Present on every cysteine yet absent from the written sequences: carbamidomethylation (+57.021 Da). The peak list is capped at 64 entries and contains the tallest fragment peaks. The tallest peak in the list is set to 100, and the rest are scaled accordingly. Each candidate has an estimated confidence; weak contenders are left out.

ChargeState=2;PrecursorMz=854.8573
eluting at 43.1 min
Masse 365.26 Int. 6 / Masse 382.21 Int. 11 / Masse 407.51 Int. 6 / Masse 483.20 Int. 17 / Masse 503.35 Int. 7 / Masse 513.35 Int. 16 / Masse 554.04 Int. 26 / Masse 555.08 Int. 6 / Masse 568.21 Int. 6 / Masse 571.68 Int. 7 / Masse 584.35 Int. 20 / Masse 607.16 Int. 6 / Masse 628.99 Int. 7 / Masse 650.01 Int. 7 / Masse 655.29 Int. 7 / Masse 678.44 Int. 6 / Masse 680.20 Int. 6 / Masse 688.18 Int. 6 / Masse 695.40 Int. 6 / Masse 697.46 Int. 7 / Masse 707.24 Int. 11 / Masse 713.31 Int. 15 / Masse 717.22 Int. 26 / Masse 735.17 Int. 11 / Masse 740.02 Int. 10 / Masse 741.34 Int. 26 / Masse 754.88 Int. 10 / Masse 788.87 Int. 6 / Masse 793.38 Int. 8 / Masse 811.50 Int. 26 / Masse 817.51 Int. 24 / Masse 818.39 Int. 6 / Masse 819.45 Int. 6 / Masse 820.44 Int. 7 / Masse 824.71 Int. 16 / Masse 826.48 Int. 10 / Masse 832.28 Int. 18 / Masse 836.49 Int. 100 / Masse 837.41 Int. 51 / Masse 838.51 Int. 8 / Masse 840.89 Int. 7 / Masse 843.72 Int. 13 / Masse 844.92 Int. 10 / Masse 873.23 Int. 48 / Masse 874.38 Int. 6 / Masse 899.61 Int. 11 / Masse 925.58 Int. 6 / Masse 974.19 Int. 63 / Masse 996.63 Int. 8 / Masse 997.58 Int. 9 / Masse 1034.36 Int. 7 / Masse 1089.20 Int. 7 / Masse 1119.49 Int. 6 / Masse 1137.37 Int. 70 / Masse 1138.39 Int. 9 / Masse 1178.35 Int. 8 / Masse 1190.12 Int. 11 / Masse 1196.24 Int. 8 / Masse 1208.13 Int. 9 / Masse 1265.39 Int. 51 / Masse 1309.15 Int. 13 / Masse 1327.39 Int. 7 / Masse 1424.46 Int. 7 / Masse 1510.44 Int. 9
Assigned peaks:
382.21	y3
513.35	y4
584.35	y5
713.31	y6
873.23	y7
974.19	y8
1137.37	y9
1265.39	y11
697.46	y12++
754.88	y13++
735.17	b7
836.49	b8
1196.24	b11
1327.39	b12
365.26	y3-NH3
695.40	y6-H2O
1119.49	y9-H2O
483.20	b5-H2O
554.04	b6-H2O
717.22	b7-H2O
819.45	b8-NH3
1178.35	b11-H2O
1424.46	b13-NH3
1510.44	b14-H2O
707.24	a7
837.41	b8 iso1
874.38	y7 iso1
1138.39	y9 iso1
Assignment: EADQGAYTCEAMNSR(+6)
Conf.: 99%
Close rivals: none
PTMs: a heavy SILAC label on R15; Theoretical neutral mass: 1707.6924 Da; Source protein: Basement membrane-specific heparan sulfate proteoglycan core protein (Hspg2, Q05793); Protein positions: 471-485; Residues whose order the peaks leave open: E1-A2, G5-A6, N13-R15

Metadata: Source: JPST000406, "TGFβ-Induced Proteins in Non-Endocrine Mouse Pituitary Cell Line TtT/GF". This one is from Mus musculus. The sample: strain: TtT/GF; material: cultured cells; silac mix: vehicle (light) and SB431542 TGFβ receptor I inhibitor (heavy); fraction: fraction 1. The proteins underwent trypsin digestion. The instrument was LTQ Orbitrap. Expect fragment mass errors of up to 0.5 m/z.